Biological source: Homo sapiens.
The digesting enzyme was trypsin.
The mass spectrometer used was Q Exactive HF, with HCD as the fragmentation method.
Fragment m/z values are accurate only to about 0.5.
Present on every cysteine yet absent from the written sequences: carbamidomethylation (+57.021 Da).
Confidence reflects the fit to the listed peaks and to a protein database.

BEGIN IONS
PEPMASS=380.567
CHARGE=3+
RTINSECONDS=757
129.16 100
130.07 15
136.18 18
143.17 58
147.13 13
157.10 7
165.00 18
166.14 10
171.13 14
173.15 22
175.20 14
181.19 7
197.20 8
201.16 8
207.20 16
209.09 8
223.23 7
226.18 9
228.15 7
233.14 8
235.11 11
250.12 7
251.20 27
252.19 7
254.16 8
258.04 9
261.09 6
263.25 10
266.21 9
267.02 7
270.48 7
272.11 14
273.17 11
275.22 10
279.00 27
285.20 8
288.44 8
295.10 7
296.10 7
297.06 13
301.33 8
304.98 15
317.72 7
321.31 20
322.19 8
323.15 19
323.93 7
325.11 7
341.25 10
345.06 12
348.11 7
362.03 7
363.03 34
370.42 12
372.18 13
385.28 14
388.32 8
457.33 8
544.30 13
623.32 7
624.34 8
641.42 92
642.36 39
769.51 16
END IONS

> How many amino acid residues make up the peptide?
Residues: 11.

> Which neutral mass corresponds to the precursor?
A neutral mass of 1138.679 Da follows from (m/z − 1.00728) × 3.

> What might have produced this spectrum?
GLTVKPSGKPR
Certainty: very high, 99%
Next best: nothing close

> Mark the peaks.
y6 at 641.42; a2 at 143.17; y6+i at 642.36; y6²⁺ at 321.31; y7 at 769.51; y1 at 175.20; y7²⁺ at 385.28; b2 at 171.13; y2 or b3 at 272.11; y5 at 544.30; y4 at 457.33; y6-NH3 at 624.34; y1-H2O at 157.10; b5²⁺ at 250.12

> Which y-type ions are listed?
y1, y4, y5, y6 and y7.